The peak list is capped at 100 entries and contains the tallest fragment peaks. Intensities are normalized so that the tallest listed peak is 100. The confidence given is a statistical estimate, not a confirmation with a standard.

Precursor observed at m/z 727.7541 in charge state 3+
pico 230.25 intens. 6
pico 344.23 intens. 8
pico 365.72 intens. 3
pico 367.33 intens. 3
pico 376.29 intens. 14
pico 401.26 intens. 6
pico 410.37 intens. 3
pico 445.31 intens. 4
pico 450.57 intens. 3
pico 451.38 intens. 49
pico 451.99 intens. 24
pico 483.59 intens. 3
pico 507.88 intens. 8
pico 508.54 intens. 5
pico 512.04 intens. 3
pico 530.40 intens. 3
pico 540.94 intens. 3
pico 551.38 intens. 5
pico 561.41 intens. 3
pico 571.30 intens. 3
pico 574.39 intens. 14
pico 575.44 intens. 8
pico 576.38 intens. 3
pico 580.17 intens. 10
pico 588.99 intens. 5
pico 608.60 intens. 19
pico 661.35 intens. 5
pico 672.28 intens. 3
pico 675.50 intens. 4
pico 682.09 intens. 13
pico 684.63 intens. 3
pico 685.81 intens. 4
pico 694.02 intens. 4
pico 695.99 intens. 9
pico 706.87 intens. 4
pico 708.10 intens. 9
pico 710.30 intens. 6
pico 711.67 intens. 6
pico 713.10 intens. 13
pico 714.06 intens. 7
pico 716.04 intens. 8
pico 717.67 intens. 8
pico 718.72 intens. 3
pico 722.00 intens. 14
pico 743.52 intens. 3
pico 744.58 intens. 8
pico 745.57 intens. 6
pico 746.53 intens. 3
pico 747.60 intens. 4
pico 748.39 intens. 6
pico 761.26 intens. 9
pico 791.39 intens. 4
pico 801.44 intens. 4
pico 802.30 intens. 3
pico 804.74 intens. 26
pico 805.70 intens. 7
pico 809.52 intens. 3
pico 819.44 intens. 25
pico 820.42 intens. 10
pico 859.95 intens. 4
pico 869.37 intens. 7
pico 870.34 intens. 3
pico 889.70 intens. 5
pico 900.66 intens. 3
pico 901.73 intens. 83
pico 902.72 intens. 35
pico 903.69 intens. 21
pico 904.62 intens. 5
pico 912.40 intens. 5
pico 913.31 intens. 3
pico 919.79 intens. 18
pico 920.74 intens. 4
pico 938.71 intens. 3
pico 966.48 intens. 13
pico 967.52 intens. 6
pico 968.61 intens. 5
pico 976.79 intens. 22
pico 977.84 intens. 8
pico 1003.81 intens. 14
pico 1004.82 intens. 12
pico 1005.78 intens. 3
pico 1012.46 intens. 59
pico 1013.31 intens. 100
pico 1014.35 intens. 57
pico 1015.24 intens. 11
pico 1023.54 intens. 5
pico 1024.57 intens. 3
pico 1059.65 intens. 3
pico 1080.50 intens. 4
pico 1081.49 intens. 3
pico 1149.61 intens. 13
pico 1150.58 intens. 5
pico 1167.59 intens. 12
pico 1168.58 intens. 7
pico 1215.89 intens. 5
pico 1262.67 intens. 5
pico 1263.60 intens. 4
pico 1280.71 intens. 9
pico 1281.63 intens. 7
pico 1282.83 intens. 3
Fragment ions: 376.29: y1, 901.73: y4, 451.38: y4^2, 580.17: y7^2, 1215.89: y8, 608.60: y8^2, 682.09: y9^2, 717.67: y10^2, 761.26: y11^2, 919.79: y14^2, 344.23: b1, 445.31: b2, 574.39: b3, 661.35: b4, 748.39: b5, 819.44: b6, 966.48: b7, 1023.54: b8, 1080.50: b9, 1167.59: b10, 1280.71: b11, 801.44: b6-H2O, 1149.61: b10-H2O, 1262.67: b11-H2O, 507.88: y5^2 or y11^3, 804.74: y12^2 or y3, 722.00: prec-H2O^3, 820.42: b6+i, 902.72: y4+i, 967.52: b7+i, 1024.57: b8+i, 1081.49: b9+i, 1168.58: b10+i, 1281.63: b11+i
Interpretation: (+229.16)-NTESSAFGGSLPAK(+229.16)K(+229.16), confident
Mods: a TMT 6/10/11-plex tag on the N-terminus, a TMT 6/10/11-plex tag on K14 and a TMT 6/10/11-plex tag on K15
Molecular formula: C88[13C]12H164N21[15N]3O29
Calculated mass: 2180.2410 Da
Precursor mass error: -0.2 ppm
Backbone bonds with an ion: 12 of 14
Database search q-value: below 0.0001
Protein match: HAUS augmin-like complex subunit 6 (HAUS6, Q7Z4H7)
Stretches of unproven order: P12-K14

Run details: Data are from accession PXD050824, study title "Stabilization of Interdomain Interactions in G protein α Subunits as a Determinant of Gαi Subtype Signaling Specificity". Taxonomy: Homo sapiens. Peptides were produced with trypsin as the protease. Instrument used: Orbitrap Fusion. Fragmentation used: CID. Fragment masses are of low resolution, good to about 0.5 m/z.